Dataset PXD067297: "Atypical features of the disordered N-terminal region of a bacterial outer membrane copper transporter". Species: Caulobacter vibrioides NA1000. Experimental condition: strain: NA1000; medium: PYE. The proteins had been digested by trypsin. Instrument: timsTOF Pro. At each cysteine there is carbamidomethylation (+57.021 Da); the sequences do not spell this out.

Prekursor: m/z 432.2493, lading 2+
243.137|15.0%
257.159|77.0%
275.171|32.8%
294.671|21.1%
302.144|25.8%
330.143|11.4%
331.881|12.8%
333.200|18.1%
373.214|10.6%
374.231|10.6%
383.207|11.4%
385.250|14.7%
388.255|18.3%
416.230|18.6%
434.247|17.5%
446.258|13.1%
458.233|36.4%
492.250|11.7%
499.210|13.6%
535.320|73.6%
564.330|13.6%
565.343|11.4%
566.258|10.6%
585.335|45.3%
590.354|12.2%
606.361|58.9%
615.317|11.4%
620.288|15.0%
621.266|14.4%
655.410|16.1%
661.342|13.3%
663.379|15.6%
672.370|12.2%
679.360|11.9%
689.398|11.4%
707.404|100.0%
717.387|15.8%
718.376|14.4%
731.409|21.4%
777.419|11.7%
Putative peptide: GVTAFLQK (very high)
Elemental formula: C40H66N10O11
Calculated mass: 862.4913 Da
Bond coverage: 6 of 7
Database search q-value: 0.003
Protein: Enoyl-CoA hydratase (CCNA_01927, A0A0H3C7R8)
Position in protein: 252-259
Termini: one end was not made by the enzyme
Annotated peaks:
257.159  y2-H2O
275.171  y2
388.255  y3
458.233  b5-H2O
535.320  y4
606.361  y5
689.398  y6-H2O
707.404  y6
717.387  b7